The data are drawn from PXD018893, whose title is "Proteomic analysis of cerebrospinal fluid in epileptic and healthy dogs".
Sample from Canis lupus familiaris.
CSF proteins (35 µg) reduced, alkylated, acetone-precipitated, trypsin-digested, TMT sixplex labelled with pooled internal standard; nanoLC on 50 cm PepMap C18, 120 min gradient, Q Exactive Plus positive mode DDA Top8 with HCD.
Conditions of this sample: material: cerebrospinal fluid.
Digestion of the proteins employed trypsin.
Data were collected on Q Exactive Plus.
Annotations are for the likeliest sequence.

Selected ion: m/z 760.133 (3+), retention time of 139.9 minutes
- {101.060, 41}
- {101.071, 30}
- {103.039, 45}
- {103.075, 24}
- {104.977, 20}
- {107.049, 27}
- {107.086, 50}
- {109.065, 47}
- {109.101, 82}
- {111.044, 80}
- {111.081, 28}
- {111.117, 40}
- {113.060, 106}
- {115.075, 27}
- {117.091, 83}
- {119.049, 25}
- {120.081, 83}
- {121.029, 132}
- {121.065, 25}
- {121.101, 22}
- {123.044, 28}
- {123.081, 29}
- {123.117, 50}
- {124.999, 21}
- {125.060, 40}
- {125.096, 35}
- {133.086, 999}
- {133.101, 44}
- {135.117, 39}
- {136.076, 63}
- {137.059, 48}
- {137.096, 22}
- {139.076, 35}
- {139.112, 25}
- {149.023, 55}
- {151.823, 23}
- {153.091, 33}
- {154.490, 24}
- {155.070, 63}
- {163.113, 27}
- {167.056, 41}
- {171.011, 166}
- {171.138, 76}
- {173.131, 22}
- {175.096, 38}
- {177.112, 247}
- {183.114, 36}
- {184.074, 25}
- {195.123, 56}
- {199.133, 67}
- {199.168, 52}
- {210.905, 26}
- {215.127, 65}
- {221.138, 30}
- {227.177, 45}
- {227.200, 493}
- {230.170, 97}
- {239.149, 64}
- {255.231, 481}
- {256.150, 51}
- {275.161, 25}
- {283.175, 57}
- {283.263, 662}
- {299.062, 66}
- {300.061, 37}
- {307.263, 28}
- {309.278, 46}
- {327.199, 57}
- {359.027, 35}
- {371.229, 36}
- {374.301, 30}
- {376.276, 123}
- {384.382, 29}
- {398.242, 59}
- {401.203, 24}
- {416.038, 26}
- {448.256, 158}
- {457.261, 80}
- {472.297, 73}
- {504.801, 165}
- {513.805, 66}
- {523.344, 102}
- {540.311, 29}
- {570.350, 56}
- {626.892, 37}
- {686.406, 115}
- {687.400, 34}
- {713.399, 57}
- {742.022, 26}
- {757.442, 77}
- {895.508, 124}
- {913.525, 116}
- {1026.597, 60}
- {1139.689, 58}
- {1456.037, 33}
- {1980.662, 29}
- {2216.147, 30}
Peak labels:
376.28 → y1 +K[TMT6plex]
523.34 → y2 +F
686.41 → y3 +Y
757.44 → y4 +A
513.81 → y7(2+) +LGV
570.35 → y8(2+) +L
626.89 → y9(2+) +L
472.30 → b2 +[TMT6plex]-EI
713.40 → b5 +PSG
913.53 → b7 +IS
1026.60 → b8 +I
1139.69 → b9 +L
895.51 → b7-H2O
120.08 → imm. F
136.08 → imm. Y
230.17 → whole tag
Possible sequences:
#1 [TMT6plex]-EIPSGISILLLGVAYFK[TMT6plex] (85%)
#2 [TMT6plex]-EIPSGISILLGLVAYFK[TMT6plex] (15%)
The order of two neighbouring residues is in doubt.
Mods: a TMT 6/10/11-plex tag on the N-terminus and a TMT 6/10/11-plex tag on K17; Chemical formula: C104[13C]8H182N20[15N]2O27; Theoretical neutral mass: 2277.3754 Da; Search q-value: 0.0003; Protein match: Serpin family F member 1 (SERPINF1, A0A8C0PWC9); Position in protein: 198-214; Order not shown by the fragments: E1-I2, P3-G5, I6-S7, L11-V13